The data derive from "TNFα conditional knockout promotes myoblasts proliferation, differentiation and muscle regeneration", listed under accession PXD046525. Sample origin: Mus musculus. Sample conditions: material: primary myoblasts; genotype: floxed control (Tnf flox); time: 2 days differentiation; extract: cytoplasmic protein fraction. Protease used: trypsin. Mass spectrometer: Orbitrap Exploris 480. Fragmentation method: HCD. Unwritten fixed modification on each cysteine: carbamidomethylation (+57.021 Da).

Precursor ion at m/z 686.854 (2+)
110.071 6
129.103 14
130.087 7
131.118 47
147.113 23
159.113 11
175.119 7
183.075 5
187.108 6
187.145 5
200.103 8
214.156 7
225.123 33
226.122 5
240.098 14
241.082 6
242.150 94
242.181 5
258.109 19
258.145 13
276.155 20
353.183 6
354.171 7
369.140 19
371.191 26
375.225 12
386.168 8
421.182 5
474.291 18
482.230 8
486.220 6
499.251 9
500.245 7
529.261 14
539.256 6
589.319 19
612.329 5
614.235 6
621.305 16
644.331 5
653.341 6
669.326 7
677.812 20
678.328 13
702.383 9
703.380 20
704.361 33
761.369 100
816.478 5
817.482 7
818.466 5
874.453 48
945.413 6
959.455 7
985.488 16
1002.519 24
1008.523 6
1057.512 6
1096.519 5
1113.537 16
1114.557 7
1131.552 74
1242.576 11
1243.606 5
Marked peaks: 761.369 is y_7+, 242.150 is b_2+, 1131.552 is y_10+, 874.453 is y_8+, 225.123 is b_2-NH3+, 371.191 is b_3+, 1002.519 is y_9+, 147.113 is y_1+, 276.155 is y_2+, 258.109 is internal QE, 589.319 is y_5+, 474.291 is y_4+, 1113.537 is y_10-H2O+, 985.488 is y_9-NH3+, 621.305 is y_11-H2O++, 129.103 is y_1-H2O+, 240.098 is internal QE-H2O, 678.328 is prec-NH3++, 258.145 is y_2-H2O+, 375.225 is y_3+, 1242.576 is y_11-NH3+, 499.251 is b_4+, 386.168 is internal QEQ, 482.230 is b_4-NH3+, 214.156 is a_2+, 354.171 is b_3-NH3+, 130.087 is y_1-NH3+, 353.183 is b_3-H2O+, 612.329 is b_5+
Sequences that fit:
- LQEQLGN[Deamidated]DVVEK [almost certain, 98%]
Mods: deamidation on N7
Molecular formula: C58H97N15O23
Theoretical neutral mass: 1371.6882 Da
Matched intensity: 67%
Bond coverage: 9 of 11
Source protein: Phosphomannomutase 2 (Pmm2, Q9Z2M7)
Residues: 48-59
Species: Mus musculus